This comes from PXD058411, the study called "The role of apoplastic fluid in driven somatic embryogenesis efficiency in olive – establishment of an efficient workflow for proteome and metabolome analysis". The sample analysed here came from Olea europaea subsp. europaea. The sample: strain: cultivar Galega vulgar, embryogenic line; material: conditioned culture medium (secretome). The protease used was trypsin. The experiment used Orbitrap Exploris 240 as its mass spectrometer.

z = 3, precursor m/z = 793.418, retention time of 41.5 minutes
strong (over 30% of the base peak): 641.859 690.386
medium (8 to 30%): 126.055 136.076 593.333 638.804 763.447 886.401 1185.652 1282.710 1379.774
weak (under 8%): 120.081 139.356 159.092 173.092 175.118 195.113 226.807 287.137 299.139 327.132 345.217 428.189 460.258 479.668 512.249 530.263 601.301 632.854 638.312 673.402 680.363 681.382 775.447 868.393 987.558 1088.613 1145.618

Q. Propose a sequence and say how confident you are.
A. TASQAAANNGIPPPTSNLNALISR - high, 99%

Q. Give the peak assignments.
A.
y12^2	641.86
y13^2	690.39
y11	1185.65
y13	1379.77
y12	1282.71
y11^2	593.33
b10	886.40
y9	987.56
y15^2	775.45
b6-H2O	512.25
y10	1088.61
y1	175.12
y12-H2O^2	632.85
int PP	195.11
y6	673.40
y13-H2O^2	681.38
b10-H2O	868.39
b7	601.30
b6	530.26
b2	173.09
int ASQ	287.14